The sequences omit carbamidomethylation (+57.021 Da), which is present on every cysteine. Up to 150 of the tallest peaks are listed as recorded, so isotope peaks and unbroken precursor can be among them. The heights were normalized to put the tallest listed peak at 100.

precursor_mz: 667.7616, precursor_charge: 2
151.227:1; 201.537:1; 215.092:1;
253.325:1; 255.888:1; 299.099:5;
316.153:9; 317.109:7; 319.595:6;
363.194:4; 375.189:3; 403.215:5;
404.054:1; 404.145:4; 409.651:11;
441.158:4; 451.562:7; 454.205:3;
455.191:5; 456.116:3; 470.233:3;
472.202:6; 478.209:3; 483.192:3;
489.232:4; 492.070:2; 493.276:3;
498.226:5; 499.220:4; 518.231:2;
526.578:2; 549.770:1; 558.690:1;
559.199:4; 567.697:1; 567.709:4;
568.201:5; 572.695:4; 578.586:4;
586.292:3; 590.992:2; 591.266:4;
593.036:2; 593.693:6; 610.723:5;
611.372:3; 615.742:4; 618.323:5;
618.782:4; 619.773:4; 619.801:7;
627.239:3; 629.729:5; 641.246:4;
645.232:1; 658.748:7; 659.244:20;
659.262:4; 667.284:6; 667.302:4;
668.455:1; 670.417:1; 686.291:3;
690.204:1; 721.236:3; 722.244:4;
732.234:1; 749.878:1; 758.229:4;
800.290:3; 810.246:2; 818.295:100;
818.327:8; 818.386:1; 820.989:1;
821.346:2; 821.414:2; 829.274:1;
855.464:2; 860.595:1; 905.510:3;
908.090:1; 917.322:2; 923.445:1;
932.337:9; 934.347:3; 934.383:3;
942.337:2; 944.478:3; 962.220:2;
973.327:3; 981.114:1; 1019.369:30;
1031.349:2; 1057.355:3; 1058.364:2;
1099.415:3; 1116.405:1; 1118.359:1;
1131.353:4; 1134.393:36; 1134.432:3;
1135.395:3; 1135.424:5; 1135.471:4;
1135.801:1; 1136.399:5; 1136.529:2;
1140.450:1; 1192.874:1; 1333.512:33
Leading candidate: SIDSNPY(ph)DTDK - secure
Modified residues: phosphorylation on Y7
Chemical formula: C52H80N13O26P
Error: +0.9 ppm
Source protein: Vesicle-fusing ATPase (NSF, P46459)
Species: Homo sapiens
Precursor neutral mass: 1333.509 Da
Annotated peaks:
ion	m/z
internal-DSN-18	299.099
b3	316.153
internal-DSN	317.109
y3	363.194
y6^2+	409.651
internal-PY(ph)D	456.116
y4	478.209
b5-18	499.220
y9-18^2+	558.690
y9-17^2+	559.199
y9^2+	567.709
y10-17^2+	615.742
p-98^2+	618.782
p-18^2+	658.748
p-17^2+	659.244
y5	721.236
y6-18	800.290
y6	818.295
y7	932.337
y8	1019.369
y9-18	1116.405
y9	1134.393
y9 M+1	1135.395

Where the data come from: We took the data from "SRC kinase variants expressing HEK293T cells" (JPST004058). Sampled organism(s): Homo sapiens. Experimental condition: strain: HEK293T; material: cell lysate; extract: TiO2 phosphopeptide enrichment. Protease used: trypsin.